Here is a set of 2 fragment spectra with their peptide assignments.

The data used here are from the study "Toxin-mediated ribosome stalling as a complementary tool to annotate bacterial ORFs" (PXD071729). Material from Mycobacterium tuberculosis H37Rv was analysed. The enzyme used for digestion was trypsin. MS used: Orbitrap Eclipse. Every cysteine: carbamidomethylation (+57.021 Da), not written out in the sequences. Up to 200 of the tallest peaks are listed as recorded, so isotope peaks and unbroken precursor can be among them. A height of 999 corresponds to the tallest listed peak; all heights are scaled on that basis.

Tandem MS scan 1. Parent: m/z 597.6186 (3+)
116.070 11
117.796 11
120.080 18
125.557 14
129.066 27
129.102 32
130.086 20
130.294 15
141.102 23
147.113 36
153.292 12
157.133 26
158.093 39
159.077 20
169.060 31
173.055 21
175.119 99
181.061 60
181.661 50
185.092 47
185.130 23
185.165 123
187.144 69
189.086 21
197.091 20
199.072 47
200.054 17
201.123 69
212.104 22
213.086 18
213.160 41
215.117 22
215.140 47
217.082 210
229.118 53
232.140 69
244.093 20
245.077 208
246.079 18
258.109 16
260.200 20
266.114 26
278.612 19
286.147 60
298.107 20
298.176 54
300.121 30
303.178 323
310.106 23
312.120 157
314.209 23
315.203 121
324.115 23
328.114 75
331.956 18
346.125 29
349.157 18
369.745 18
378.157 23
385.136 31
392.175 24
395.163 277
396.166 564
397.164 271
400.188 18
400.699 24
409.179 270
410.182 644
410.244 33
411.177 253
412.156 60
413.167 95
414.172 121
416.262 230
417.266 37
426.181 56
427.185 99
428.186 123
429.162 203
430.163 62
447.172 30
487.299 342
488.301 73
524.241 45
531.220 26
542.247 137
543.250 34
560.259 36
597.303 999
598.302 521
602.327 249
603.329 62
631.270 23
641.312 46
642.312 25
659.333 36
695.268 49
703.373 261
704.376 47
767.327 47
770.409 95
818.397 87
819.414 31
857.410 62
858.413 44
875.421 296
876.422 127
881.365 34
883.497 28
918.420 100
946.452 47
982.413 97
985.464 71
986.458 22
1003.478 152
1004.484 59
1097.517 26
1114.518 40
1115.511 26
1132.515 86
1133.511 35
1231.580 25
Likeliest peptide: DETTIVEGAGDTDAIAGR
Confidence: confident
Calculated monoisotopic mass: 1789.8330 Da | Error: +0.5 ppm | Cleavages seen: 16 of 17 | Protein's organism: Mycobacterium tuberculosis | Neutral mass: 1789.834 Da
Fragment matches: 129.066: GA internal, 157.133: AI-CO internal, 158.093: y1-NH3+, 173.055: GD internal, 175.119: y1+, 185.130: AI internal, 185.165: IV-CO internal, 187.144: TI-CO internal, 201.123: VE-CO internal, 213.160: IV internal, 215.117: y2-NH3+, 215.140: TI internal, 217.082: a2+, 229.118: VE internal, 232.140: y2+, 244.093: AGD internal, 245.077: b2+, 246.079: b2+ isotope, 258.109: EGA internal, 286.147: y3-NH3+, 303.178: y3+, 314.209: TIV internal, 328.114: b3-H2O+, 346.125: b3+, 400.699: y8-H2O++, 416.262: y4+, 417.266: y4+ isotope, 429.162: b4-H2O+, 430.163: b4-H2O+ isotope, 447.172: b4+, 487.299: y5+, 488.301: y5+ isotope, 542.247: b5-H2O+, 543.250: b5-H2O+ isotope, 560.259: b5+, 602.327: y6+, 603.329: y6+ isotope, 641.312: b6-H2O+, 642.312: b6-H2O+ isotope, 659.333: b6+, 703.373: y7+, 704.376: y7+ isotope, 818.397: y8+, 857.410: y9-H2O+, 858.413: y9-H2O+ isotope, 875.421: y9+, 876.422: y9+ isotope, 946.452: y10+, 985.464: y11-H2O+, 986.458: y11-H2O+ isotope, 1003.478: y11+, 1004.484: y11+ isotope, 1114.518: y12-H2O+, 1132.515: y12+, 1133.511: y12+ isotope, 1231.580: y13+

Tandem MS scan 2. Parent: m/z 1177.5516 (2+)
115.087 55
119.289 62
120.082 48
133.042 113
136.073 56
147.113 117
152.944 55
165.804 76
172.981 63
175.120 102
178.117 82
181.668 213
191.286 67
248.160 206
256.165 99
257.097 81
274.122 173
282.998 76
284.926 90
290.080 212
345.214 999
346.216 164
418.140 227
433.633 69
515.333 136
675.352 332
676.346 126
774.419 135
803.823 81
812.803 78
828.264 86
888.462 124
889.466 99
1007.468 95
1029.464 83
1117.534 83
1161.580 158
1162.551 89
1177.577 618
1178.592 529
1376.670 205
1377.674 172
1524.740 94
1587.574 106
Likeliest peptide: AAICEQGTFGGTCLNVGCIPTK
Confidence: probable
Calculated monoisotopic mass: 2353.0865 Da | Error: +0.9 ppm | Cleavages seen: 9 of 21 | Protein's organism: Mycobacterium tuberculosis | Neutral mass: 2353.089 Da
Fragment matches: 115.087: a2+, 120.082: imm. F, 133.042: imm. C(cam), 147.113: y1+, 248.160: y2+, 256.165: b3+, 274.122: IC internal, 290.080: CE internal, 345.214: y3+, 346.216: y3+ isotope, 418.140: CEQ internal, 675.352: y6+, 774.419: y7+, 888.462: y8+, 889.466: y8+ isotope, 1161.580: y10+, 1376.670: y13+, 1377.674: y13+ isotope